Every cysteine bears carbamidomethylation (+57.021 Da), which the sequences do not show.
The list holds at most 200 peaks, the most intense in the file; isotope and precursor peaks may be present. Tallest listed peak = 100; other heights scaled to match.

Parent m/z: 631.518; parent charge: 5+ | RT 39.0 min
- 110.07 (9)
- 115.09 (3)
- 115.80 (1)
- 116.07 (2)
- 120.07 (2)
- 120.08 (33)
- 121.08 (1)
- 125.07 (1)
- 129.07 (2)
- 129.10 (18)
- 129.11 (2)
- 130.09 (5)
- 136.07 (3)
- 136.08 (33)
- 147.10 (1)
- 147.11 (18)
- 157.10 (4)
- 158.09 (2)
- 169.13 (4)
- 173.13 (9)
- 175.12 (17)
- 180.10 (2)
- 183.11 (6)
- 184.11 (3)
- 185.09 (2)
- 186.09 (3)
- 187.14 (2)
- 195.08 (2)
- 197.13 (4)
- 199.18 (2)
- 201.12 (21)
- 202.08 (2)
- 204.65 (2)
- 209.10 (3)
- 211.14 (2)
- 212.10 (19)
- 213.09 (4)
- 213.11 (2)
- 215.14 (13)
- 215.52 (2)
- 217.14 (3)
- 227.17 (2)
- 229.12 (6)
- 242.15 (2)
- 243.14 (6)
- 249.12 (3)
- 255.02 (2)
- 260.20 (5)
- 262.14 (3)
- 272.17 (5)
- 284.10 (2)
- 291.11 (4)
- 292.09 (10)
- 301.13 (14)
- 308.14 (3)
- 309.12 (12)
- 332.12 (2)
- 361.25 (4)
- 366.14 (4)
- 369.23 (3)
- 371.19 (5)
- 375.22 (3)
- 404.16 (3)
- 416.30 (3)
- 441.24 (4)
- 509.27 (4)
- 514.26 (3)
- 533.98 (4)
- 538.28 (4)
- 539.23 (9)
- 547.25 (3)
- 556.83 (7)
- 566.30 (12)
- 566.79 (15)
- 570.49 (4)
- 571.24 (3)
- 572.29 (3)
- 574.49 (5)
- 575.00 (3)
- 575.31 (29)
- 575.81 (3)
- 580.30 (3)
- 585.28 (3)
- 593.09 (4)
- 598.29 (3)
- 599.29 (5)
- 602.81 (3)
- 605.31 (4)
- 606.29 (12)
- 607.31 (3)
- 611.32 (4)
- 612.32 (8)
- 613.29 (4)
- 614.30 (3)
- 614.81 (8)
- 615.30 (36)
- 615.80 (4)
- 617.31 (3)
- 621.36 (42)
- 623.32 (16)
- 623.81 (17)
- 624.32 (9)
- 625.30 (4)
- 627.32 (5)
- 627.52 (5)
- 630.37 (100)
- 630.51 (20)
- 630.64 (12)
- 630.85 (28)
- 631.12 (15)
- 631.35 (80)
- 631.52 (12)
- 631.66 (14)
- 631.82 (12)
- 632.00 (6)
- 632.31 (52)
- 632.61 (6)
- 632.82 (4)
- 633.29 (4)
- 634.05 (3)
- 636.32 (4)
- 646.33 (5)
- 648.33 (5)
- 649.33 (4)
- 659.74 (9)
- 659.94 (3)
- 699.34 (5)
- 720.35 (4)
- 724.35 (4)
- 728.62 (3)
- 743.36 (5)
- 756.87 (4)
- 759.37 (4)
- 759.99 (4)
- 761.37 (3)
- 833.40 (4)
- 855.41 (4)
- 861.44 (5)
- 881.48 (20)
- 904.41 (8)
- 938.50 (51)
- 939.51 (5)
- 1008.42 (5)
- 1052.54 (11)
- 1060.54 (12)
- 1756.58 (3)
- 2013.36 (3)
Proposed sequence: [Acetyl]-SDALETLGFLNHYQMKNPNGPYPYTLK, 90%
Mods: acetylation on the N-terminus
Molecular formula: C144H213N35O43S
Theoretical neutral mass: 3152.5277 Da
Bond coverage: 9 of 26
From protein: Heterogeneous nuclear ribonucleoprotein L (HNRNPL, P14866)
Position in protein: 553-579
Precursor neutral mass: 3152.554 Da
Residues whose order the peaks leave open: S1-H12, Y13-N17, P21-Y22, P23-Y24
Fragment matches: 938.50 = y8, 621.36 = y5, 136.08 = imm Y, 120.08 = imm F, 575.31 = y10^2, 881.48 = y7, 212.10 = NP internal, 147.11 = y1, 129.10 = y1-18, 623.81 = y11-17^2, 623.32 = y11-18^2, 566.79 = y10-17^2, 301.13 = HY internal, 215.14 = TL internal, 566.30 = y10-18^2, 1052.54 = y9, 624.32 = y11-17^2+i, 110.07 = imm H, 243.14 = LE internal, 260.20 = y2, 743.36 = b13-18^2, 130.09 = y1-17, 939.51 = y8+i, 361.25 = y3, 197.13 = TL-18 internal, 441.24 = y7^2, 605.31 = y15^3, 184.11 = NP-28 internal, 575.81 = y10^2+i, 213.11 = NP internal+i, 187.14 = TL-28 internal, 121.08 = imm F+i

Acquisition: Biological source: Homo sapiens. Enzyme used for proteolysis: trypsin. Fragmentation technique: HCD.